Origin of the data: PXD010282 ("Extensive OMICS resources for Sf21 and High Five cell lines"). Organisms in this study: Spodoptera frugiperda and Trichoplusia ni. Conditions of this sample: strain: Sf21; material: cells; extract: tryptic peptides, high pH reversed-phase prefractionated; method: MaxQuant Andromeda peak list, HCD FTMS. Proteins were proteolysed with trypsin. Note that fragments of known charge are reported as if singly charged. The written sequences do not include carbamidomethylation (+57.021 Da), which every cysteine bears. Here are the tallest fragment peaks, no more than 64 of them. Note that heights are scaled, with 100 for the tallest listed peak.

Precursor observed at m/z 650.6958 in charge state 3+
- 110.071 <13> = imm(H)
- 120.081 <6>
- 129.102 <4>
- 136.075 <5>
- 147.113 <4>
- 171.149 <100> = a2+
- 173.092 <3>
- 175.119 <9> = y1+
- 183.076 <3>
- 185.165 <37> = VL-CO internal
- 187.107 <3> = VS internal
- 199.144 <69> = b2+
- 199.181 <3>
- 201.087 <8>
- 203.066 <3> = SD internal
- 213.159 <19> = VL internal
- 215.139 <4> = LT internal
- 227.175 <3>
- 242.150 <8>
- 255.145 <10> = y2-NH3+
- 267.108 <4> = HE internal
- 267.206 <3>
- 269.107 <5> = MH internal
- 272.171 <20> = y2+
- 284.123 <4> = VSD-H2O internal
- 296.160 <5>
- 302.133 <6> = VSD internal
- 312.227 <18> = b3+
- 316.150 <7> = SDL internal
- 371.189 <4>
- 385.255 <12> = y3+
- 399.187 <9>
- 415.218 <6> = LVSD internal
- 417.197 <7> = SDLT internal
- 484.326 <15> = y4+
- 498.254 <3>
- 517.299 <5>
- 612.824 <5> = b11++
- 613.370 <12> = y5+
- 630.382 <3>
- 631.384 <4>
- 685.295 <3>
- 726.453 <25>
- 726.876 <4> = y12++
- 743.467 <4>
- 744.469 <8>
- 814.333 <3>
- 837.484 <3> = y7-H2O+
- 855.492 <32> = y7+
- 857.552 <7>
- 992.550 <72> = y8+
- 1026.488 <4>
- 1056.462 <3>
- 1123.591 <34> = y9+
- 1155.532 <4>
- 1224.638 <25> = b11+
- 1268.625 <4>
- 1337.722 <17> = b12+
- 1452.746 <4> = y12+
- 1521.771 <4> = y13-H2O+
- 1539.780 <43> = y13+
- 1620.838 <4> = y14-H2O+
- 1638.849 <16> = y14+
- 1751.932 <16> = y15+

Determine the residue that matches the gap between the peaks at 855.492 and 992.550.
The residue mass of histidine (H) is 137.059, which matches the gap of 137.058.

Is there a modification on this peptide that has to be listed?
No reportable modification.

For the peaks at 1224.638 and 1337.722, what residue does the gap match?
A residue mass of 113.084, that of leucine or isoleucine (L/I), matches the observed gap of 113.084.

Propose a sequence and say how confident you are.
1. VVLVSDLTMHELEVLPR	very strong, 99%